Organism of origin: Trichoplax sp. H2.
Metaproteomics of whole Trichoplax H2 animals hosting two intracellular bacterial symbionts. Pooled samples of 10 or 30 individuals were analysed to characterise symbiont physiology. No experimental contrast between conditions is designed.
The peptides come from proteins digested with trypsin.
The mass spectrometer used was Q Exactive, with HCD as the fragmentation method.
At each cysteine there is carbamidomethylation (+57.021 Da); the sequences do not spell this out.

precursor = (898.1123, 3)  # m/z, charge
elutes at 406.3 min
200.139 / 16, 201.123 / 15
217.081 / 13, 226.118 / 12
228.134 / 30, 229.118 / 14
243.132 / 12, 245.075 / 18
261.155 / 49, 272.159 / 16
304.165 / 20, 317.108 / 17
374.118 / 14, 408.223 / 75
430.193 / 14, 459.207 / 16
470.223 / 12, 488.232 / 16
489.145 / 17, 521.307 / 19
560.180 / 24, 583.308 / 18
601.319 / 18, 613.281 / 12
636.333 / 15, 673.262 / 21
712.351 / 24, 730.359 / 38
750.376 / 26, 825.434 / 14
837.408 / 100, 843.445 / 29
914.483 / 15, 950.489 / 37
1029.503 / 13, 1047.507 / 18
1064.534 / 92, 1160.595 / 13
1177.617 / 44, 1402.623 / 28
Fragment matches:
| m/z | ion |
|---|---|
| 200.139 | IN-CO internal |
| 201.123 | LS internal |
| 217.081 | SE internal |
| 228.134 | IN internal |
| 229.118 | DI internal |
| 243.132 | EL internal |
| 245.075 | DE internal |
| 261.155 | y2 |
| 272.159 | b3 |
| 317.108 | SND internal |
| 374.118 | DEE internal |
| 408.223 | y3 |
| 430.193 | LSND internal |
| 459.207 | SELE internal |
| 470.223 | b5-H2O |
| 488.232 | b5 |
| 489.145 | DEED internal |
| 521.307 | y4 |
| 583.308 | b6-H2O |
| 601.319 | b6 |
| 636.333 | y5 |
| 712.351 | b7-H2O |
| 730.359 | b7 |
| 750.376 | y6 |
| 825.434 | b8-H2O |
| 837.408 | y7 |
| 843.445 | b8 |
| 914.483 | b9 |
| 950.489 | y8 |
| 1029.503 | b10 |
| 1047.507 | y9-NH3 |
| 1064.534 | y9 |
| 1160.595 | y10-NH3 |
| 1177.617 | y10 |
| 1402.623 | b13 |
Best hit: TAVSELEIADEEDIINLSNDIFNK
Match probability: 99%
Other candidates: none found
Chemical formula: C116H186N28O45
Mass error: +0.9 ppm
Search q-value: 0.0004
Protein: G protein-coupled receptor kinase (TRIADDRAFT_28308, B3S3B4)
Precursor neutral mass: 2691.315 Da
Residues whose order the peaks leave open: T1-V3, S4-E5, E11-D13, N23-K24